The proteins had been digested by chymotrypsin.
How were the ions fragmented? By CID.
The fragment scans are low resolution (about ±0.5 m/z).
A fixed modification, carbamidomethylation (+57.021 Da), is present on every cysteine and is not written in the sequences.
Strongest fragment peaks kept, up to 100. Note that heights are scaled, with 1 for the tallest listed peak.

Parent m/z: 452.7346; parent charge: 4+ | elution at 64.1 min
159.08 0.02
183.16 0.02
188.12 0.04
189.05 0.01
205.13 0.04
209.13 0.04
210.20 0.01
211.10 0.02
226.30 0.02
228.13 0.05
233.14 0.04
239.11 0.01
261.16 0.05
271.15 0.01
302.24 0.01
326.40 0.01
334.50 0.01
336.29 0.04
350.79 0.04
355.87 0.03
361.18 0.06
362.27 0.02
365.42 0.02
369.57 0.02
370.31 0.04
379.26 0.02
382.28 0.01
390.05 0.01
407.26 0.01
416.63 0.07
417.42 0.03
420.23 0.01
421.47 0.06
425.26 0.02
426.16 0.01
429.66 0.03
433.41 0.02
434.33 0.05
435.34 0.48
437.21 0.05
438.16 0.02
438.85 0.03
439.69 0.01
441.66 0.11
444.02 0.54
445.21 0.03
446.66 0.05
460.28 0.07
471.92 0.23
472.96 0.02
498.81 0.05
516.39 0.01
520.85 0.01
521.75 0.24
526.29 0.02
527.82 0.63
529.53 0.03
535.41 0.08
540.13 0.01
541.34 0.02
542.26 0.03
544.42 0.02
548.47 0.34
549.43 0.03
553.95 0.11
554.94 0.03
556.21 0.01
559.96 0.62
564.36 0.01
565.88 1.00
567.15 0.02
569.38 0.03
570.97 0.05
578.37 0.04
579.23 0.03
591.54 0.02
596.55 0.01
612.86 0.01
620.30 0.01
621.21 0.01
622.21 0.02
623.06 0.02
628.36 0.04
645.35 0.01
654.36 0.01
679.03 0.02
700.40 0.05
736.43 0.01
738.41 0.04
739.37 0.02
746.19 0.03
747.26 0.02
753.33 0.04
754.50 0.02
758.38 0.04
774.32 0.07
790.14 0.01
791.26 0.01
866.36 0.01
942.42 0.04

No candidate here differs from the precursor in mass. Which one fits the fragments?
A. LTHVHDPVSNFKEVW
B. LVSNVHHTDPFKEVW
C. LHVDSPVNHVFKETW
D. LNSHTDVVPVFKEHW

(D)
Matched fragment ions of the b and y series: 8 for A, 9 for B, 9 for C and 19 for D.

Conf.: high, 99%
Peak annotations: 205.13 is y1+, 942.42 is y7+, 471.92 is y7++, 570.97 is y9++, 628.36 is y10++, 527.82 is y13+++, 565.88 is y14+++, 228.13 is b2+, 435.34 is b4-NH3+, 521.75 is y8++ or y13-H2O+++, 159.08 is immonium W